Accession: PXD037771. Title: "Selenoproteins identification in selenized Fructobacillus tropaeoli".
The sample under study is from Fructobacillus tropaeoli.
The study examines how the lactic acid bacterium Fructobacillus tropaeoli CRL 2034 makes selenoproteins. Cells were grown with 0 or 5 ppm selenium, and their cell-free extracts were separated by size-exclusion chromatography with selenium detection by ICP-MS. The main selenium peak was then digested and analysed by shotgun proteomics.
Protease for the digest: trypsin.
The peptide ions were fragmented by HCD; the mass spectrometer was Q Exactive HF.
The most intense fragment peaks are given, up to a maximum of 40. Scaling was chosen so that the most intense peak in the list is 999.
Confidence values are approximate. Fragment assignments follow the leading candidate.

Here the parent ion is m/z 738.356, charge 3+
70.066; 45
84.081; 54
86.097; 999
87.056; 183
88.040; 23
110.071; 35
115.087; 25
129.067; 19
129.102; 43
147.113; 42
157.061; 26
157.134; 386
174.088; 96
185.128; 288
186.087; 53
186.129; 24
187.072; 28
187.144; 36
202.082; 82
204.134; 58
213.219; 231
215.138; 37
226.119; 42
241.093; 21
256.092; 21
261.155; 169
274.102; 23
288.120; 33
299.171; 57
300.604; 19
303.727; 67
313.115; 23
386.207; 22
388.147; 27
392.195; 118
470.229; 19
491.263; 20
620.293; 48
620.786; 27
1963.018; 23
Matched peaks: 147.113 [y1 +K], 204.134 [y2 +G], 261.155 [y3 +G], 392.195 [y4 +M], 491.263 [y5 +V], 620.293 [y11(2+)], 185.128 [b2 +LA], 299.171 [b3 +N], 386.207 [b4 +S], 129.102 [y1-H2O], 157.134 [a2], 174.088 [internal-NS-CO], 186.087 [internal-AN], 187.072 [internal-GE], 187.144 [internal-TL-CO], 202.082 [internal-NS], 215.138 [internal-TL], 226.119 [internal-PQ], 256.092 [internal-SGE-H2O], 274.102 [internal-SGE], 288.120 [internal-GET], 388.147 [internal-NSGE], 70.066 [imm P], 84.081 [imm K-NH3], 86.097 [imm L/I], 87.056 [imm N], 110.071 [imm H]
Peptide call: LANSGETLSTPQHQEEVMGGK
Reliability: 90%
Runners-up: n/a
PTMs: none | Theoretical neutral mass: 2212.0430 Da | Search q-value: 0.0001 | Protein's organism: Fructobacillus tropaeoli | Observed mass: 2212.046 Da | Order taken from the database: L1-A2, G5-T10, P11-E16